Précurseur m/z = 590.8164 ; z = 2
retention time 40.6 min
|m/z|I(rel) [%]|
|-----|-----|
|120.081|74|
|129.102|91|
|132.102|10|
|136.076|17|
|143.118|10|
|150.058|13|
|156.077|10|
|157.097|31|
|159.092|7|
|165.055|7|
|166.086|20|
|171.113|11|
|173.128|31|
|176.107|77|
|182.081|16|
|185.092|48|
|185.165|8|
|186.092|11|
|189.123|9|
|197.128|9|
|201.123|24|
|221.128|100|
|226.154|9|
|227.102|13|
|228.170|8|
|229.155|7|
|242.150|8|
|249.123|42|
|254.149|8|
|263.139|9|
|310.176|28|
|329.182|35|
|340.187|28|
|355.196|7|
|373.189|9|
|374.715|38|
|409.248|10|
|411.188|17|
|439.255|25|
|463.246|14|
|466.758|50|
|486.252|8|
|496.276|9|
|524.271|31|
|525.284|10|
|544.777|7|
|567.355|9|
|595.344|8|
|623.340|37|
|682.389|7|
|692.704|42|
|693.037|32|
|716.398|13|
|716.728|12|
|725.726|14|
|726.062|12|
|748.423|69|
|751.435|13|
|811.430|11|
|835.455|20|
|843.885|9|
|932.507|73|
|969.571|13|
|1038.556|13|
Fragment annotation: 182.081: y1+; 310.176: y2+; 409.248: y3+; 748.423: y6+; 374.715: y6++; 835.455: y7+; 932.507: y8+; 466.758: y8++; 249.123: b2+; 221.128: a2+; 340.187: int(PEI); 411.188: int(PSPE); 439.255: int(PEIV); 524.271: int(PSPEI); 623.340: int(PSPEIV); 120.081: imm F; 136.076: imm Y
ID: FTPSPEIVKY, probability 99%
Molecular formula: C57H85N11O16
Intensity explained: 46%
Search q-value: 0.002
Organism: Homo sapiens
Order not shown by the fragments: F1-T2, P5-I7

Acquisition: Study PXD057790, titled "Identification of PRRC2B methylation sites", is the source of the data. Sample from Homo sapiens. Sample details: strain: HEK 293T; extract: chymotrypsin digest. Proteins were cut into peptides with chymotrypsin. Peptides were fragmented with HCD and the spectra were recorded on Q Exactive.